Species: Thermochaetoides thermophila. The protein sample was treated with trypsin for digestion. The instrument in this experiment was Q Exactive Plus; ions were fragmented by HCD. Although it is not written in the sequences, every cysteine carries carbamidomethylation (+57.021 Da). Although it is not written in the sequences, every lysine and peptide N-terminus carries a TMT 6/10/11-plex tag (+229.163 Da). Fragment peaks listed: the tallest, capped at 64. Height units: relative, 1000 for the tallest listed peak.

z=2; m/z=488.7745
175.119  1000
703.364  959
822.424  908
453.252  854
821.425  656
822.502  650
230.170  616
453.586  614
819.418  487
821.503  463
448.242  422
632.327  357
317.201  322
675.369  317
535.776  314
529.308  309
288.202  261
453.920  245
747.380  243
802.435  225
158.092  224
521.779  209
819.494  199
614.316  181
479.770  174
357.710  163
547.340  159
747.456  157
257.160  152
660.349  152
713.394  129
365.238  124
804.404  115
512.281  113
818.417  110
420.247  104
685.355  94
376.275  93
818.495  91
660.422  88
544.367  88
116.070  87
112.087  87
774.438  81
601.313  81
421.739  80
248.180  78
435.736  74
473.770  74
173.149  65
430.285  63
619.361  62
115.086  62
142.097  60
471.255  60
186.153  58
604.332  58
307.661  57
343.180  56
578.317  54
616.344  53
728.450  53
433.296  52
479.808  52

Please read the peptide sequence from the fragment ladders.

The precursor, m/z 488.7745 with charge state 2+, has neutral mass 975.534 Da.

With water plus a proton (19.018) as the starting point, the y ladder from the C-terminus reads:
y1 175.119: +156.101 = R
y 529.308: +354.189 = a gap that this step does not resolve
y 660.349: +131.041 = M
What is left from the last y ion to MH+: 316.19 = S with the terminal +229.16

b series read N-terminus first; origin at a proton (1.007):
b1 317.201: +316.194 = S with the terminal +229.16
b2 448.242: +131.041 = M
b4 632.327: +184.085 = possibly P + S
b5 703.364: +71.037 = A
b6 802.435: +99.071 = V
Taking water and the last b ion from MH+ leaves 156.10 = R

So far the sequence reads SM[184.085 Da]AVR, with masses in place of the unread parts.

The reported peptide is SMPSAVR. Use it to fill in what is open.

184.085: PS, 184.085 by calculation
Total: 975.537 Da calculated, 975.534 Da from the precursor.

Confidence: confident, 98%
Fragment matches: 175.119: y1, 703.364: b5, 230.170: cleaved tag, 448.242: b2, 632.327: b4, 317.201: b1, 675.369: a5, 529.308: y5, 802.435: b6, 158.092: y1-NH3, 614.316: b4-H2O, 479.770: prec-H2O 2+, 257.160: y2-NH3, 660.349: y6, 512.281: y5-NH3, 420.247: a2, 685.355: b5-H2O, 112.087: Imm-R-NH3, 774.438: a6, 604.332: a4